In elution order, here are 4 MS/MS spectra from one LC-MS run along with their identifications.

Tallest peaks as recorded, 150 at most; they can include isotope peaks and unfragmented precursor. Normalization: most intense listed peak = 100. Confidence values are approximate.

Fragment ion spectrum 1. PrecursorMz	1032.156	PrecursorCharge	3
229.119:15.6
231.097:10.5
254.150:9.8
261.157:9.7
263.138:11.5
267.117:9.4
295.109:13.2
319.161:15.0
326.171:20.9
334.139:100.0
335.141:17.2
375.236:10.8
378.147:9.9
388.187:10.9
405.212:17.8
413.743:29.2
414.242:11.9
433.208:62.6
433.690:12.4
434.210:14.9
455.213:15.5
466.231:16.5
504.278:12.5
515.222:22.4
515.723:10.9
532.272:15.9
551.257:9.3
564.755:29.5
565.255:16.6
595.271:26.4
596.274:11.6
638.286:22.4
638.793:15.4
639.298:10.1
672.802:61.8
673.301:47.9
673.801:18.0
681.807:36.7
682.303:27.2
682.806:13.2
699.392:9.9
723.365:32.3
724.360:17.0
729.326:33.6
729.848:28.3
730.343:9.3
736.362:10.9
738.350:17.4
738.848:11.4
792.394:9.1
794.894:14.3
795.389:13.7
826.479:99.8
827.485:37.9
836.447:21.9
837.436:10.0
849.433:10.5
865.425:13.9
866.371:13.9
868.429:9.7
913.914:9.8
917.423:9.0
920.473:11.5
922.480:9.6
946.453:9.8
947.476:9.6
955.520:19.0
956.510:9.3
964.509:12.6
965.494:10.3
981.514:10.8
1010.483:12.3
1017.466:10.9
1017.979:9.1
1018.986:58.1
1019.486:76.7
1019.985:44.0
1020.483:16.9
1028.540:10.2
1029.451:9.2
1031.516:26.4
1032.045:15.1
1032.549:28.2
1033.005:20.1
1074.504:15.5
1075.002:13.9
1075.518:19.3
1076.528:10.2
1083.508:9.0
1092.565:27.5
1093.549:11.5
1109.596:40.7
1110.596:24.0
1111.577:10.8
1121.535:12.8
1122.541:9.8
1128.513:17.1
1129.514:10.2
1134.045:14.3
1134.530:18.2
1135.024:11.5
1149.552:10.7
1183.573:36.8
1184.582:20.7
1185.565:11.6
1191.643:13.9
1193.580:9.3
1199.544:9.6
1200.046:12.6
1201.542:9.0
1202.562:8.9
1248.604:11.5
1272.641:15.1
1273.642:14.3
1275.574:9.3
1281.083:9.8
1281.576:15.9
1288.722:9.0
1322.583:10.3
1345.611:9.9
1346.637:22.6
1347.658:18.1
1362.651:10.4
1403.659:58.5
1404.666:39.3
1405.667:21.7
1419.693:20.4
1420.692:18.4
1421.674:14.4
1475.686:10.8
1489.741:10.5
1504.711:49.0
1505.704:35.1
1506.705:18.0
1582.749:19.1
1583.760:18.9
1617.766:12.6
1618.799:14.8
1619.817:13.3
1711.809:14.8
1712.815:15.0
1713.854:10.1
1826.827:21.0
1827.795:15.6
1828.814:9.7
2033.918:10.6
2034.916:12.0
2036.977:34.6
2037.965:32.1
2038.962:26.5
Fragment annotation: 319.161 -> y3 | 326.171 -> internal-PID | 334.139 -> b3 | 335.141 -> b3 isotope | 405.212 -> a4 | 433.208 -> b4 | 434.210 -> b4 isotope | 455.213 -> internal-EPID | 466.231 -> y4 | 504.278 -> a5 | 532.272 -> b5 | 595.271 -> y5 | 596.274 -> y5 isotope | 723.365 -> y6 | 836.447 -> y7 | 913.914 -> y14^2+ | 947.476 -> y8-NH3 | 964.509 -> y8 | 1010.483 -> y16-NH3^2+ | 1018.986 -> y16^2+ | 1019.486 -> y16^2+ isotope | 1019.985 -> y16^2+ 2nd isotope | 1020.483 -> y16^2+ 3rd isotope | 1074.504 -> y17-H2O^2+ | 1075.002 -> y17-H2O^2+ isotope | 1083.508 -> y17^2+ | 1092.565 -> y9 | 1134.045 -> y18^2+ | 1191.643 -> y10 | 1199.544 -> y19^2+ | 1200.046 -> y19^2+ isotope | 1248.604 -> b11-H2O | 1281.083 -> y20^2+ | 1281.576 -> y20^2+ isotope | 1419.693 -> y11 | 1420.692 -> y11 isotope | 1582.749 -> y12 | 1583.760 -> y12 isotope | 1711.809 -> y13 | 1712.815 -> y13 isotope | 1826.827 -> y14 | 2036.977 -> y16 | 2037.965 -> y16 isotope | 2038.962 -> y16 2nd isotope
Proposed peptide: GFEVVYMTEPIDEYC(nem)VQQLKEFDGK isolated at M+2, 0.99
Cleavages seen: 19 of 24

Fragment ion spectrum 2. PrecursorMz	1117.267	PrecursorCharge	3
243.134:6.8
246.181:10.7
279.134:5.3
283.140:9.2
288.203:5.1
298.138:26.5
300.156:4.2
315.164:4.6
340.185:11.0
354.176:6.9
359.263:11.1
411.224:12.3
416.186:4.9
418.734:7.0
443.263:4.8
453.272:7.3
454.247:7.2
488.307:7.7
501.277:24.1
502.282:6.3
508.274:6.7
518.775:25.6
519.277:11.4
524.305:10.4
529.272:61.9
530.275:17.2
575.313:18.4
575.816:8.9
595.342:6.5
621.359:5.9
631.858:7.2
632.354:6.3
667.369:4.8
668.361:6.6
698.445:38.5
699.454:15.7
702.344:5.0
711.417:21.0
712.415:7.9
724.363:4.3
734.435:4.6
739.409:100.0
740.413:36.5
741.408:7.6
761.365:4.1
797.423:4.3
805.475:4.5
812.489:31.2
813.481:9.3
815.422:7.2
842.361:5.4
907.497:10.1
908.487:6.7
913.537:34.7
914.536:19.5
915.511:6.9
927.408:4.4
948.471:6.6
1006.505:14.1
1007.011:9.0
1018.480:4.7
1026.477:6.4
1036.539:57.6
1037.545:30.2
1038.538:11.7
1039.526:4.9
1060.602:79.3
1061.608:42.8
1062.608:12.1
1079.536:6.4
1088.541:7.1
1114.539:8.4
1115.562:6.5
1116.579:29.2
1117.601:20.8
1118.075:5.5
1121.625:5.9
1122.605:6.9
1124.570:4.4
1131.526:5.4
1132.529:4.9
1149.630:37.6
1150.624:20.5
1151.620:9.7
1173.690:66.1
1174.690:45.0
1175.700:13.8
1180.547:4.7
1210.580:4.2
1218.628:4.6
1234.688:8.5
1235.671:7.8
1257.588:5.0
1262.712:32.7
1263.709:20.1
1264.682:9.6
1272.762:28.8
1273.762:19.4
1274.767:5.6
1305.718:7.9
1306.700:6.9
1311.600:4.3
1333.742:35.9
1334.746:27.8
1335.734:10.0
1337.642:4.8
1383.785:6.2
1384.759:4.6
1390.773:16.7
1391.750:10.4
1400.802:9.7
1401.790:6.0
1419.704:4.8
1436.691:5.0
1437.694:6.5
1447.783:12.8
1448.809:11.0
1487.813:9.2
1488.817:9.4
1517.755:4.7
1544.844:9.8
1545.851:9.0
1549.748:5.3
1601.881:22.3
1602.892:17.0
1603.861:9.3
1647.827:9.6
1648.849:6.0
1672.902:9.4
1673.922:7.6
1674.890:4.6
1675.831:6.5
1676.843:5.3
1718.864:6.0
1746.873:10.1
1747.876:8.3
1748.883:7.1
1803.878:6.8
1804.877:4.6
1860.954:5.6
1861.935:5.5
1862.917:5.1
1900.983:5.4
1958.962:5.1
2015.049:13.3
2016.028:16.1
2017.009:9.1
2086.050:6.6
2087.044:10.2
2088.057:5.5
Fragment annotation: 243.134 -> internal-EI | 246.181 -> y2 | 298.138 -> internal-PAE | 315.164 -> internal-SQV | 340.185 -> internal-PLE | 359.263 -> y3 | 411.224 -> internal-LPAE | 416.186 -> b4 | 418.734 -> b8^2+ | 453.272 -> internal-PLEI | 454.247 -> b9^2+ | 488.307 -> y4 | 501.277 -> a5 | 502.282 -> a5 isotope | 508.274 -> internal-PLPAE | 518.775 -> b10^2+ | 519.277 -> b10^2+ isotope | 524.305 -> internal-PAEIL | 529.272 -> b5 | 530.275 -> b5 isotope | 575.313 -> b11^2+ | 575.816 -> b11^2+ isotope | 595.342 -> internal-PAEILA | 621.359 -> internal-PLPAEI | 631.858 -> b12^2+ | 632.354 -> b12^2+ isotope | 667.369 -> b13^2+ | 698.445 -> y6 | 699.454 -> y6 isotope | 711.417 -> a7 | 712.415 -> a7 isotope | 739.409 -> b7 | 740.413 -> b7 isotope | 812.489 -> y7 | 907.497 -> b9 | 913.537 -> y8 | 914.536 -> y8 isotope | 1036.539 -> b10 | 1037.545 -> b10 isotope | 1060.602 -> y9 | 1061.608 -> y9 isotope | 1062.608 -> y9 2nd isotope | 1079.536 -> b22-NH3^2+ | 1121.625 -> a11 | 1149.630 -> b11 | 1150.624 -> b11 isotope | 1151.620 -> b11 2nd isotope | 1173.690 -> y10 | 1174.690 -> y10 isotope | 1175.700 -> y10 2nd isotope | 1262.712 -> b12 | 1263.709 -> b12 isotope | 1272.762 -> y11 | 1273.762 -> y11 isotope | 1274.767 -> y11 2nd isotope | 1333.742 -> b13 | 1334.746 -> b13 isotope | 1383.785 -> y12-NH3 | 1390.773 -> b14 | 1400.802 -> y12 | 1447.783 -> b15 | 1544.844 -> y14 | 1545.851 -> y14 isotope | 1601.881 -> y15 | 1602.892 -> y15 isotope | 1672.902 -> y16 | 1675.831 -> b16 | 1676.843 -> b16 isotope | 1746.873 -> b17 | 1747.876 -> b17 isotope | 1748.883 -> b17 2nd isotope | 1803.878 -> b18 | 1804.877 -> b18 isotope | 1860.954 -> b19 | 1900.983 -> y17 | 2015.049 -> y19 | 2086.050 -> y20 | 2087.044 -> y20 isotope | 2088.057 -> y20 2nd isotope
Proposed peptide: RDGSIPLPAEILAGGC(nem)AGGSQVIFTNPLEIVK isolated at M+2, 0.99
Cleavages seen: 25 of 31

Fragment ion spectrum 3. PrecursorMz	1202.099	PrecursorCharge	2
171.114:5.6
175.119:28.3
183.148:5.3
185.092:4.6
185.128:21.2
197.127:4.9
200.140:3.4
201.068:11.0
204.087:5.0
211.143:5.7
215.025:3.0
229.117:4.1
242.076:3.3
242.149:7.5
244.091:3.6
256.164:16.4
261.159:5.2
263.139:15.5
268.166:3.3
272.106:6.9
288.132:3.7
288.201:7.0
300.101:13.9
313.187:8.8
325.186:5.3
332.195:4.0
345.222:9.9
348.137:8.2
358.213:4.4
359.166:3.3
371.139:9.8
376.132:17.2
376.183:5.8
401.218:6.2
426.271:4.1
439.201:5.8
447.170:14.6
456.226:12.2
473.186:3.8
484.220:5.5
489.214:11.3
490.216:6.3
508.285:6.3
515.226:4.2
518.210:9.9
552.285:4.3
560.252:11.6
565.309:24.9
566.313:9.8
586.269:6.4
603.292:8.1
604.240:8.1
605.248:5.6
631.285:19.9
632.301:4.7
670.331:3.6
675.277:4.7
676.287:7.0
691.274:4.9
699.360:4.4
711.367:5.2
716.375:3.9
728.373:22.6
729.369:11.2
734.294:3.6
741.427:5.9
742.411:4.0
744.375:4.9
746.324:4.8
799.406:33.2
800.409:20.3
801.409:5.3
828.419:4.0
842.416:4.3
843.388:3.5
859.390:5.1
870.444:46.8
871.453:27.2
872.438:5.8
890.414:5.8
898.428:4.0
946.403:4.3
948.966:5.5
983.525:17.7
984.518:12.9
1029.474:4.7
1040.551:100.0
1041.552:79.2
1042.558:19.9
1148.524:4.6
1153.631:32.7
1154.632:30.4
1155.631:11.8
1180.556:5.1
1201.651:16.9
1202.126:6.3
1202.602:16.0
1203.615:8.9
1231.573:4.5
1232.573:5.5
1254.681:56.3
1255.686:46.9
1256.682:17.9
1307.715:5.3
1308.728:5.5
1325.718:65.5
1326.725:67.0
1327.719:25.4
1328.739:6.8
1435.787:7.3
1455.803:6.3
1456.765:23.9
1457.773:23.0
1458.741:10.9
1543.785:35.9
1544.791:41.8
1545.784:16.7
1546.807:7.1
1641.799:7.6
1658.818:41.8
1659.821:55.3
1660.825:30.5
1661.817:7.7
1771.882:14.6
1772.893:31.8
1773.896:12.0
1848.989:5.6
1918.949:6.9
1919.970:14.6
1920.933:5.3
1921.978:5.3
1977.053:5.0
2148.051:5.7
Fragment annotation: 171.114 -> internal-LG | 175.119 -> y1 | 185.128 -> b2 | 229.117 -> internal-LD | 242.149 -> internal-GLA | 256.164 -> b3 | 261.159 -> internal-FL | 272.106 -> internal-AC(nem)-CO | 288.201 -> y2 | 300.101 -> internal-AC(nem) | 313.187 -> internal-GLAA | 345.222 -> y3 | 348.137 -> internal-C(nem)F-CO | 371.139 -> internal-AAC(nem) | 376.132 -> internal-C(nem)F | 376.183 -> internal-FLD | 447.170 -> internal-AC(nem)F | 456.226 -> a4 | 484.220 -> b4 | 489.214 -> internal-C(nem)FL | 490.216 -> internal-C(nem)FL isotope | 508.285 -> y4 | 560.252 -> internal-AC(nem)FL | 565.309 -> y5 | 566.313 -> y5 isotope | 603.292 -> a5 | 604.240 -> internal-C(nem)FLD | 605.248 -> internal-C(nem)FLD isotope | 631.285 -> b5 | 716.375 -> a6 | 728.373 -> y6 | 729.369 -> y6 isotope | 744.375 -> b6 | 799.406 -> y7 | 800.409 -> y7 isotope | 801.409 -> y7 2nd isotope | 859.390 -> b7 | 870.444 -> y8 | 871.453 -> y8 isotope | 983.525 -> y9 | 1040.551 -> y10 | 1041.552 -> y10 isotope | 1042.558 -> y10 2nd isotope | 1153.631 -> y11 | 1154.632 -> y11 isotope | 1155.631 -> y11 2nd isotope | 1254.681 -> y12 | 1255.686 -> y12 isotope | 1256.682 -> y12 2nd isotope | 1307.715 -> y13-H2O | 1308.728 -> y13-H2O isotope | 1325.718 -> y13 | 1326.725 -> y13 isotope | 1327.719 -> y13 2nd isotope | 1456.765 -> y14 | 1457.773 -> y14 isotope | 1543.785 -> y15 | 1544.791 -> y15 isotope | 1545.784 -> y15 2nd isotope | 1641.799 -> y16-NH3 | 1658.818 -> y16 | 1659.821 -> y16 isotope | 1660.825 -> y16 2nd isotope | 1661.817 -> y16 3rd isotope | 1771.882 -> y17 | 1772.893 -> y17 isotope | 1773.896 -> y17 2nd isotope | 1918.949 -> y18
Proposed peptide: LAAC(nem)FLDSMATLGLAAYGYGIR isolated at M+1, 0.99
Cleavages seen: 20 of 21

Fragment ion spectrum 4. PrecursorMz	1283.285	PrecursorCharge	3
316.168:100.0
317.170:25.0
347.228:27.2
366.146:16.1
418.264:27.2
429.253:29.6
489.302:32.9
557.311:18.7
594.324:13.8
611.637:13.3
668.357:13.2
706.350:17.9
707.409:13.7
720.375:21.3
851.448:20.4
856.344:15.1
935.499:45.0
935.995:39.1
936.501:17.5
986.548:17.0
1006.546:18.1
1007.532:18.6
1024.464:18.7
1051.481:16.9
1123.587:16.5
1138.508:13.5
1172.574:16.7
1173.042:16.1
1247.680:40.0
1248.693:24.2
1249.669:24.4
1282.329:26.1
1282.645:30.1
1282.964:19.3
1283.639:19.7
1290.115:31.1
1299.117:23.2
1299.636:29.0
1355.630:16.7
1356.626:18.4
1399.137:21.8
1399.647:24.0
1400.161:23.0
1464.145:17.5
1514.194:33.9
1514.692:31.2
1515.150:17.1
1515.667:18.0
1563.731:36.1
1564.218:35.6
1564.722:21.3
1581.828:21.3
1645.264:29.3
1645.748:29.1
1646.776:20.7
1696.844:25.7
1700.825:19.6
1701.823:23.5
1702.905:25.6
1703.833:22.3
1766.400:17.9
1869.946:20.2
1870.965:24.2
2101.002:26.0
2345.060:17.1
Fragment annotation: 316.168 -> b3 | 317.170 -> b3 isotope | 347.228 -> y3 | 366.146 -> internal-MAY | 418.264 -> y4 | 429.253 -> b4 | 489.302 -> y5 | 557.311 -> b5 | 720.375 -> b6 | 1006.546 -> y9 | 1173.042 -> y21^2+ | 1249.669 -> y11 | 1290.115 -> y23^2+ | 1355.630 -> y24^2+ | 1399.137 -> y25^2+ | 1399.647 -> y25^2+ isotope | 1514.194 -> y27^2+ | 1514.692 -> y27^2+ isotope | 1563.731 -> y28^2+ | 1581.828 -> y14 | 1645.264 -> y29^2+ | 1696.844 -> y15 | 2101.002 -> y19
Proposed peptide: MAILQYVTESMAYMLSAN(deam)MDQGFKDFQIEAAISK isolated at M+2, 0.90
Cleavages seen: 17 of 33

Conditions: The material is from Rattus norvegicus. The sample: material: cardiac mitochondria; treatment: ex vivo ischemia-reperfusion; medium: hyperglycemic Krebs-Henseleit buffer. Digestion: trypsin. The instrument in this experiment was Q Exactive HF.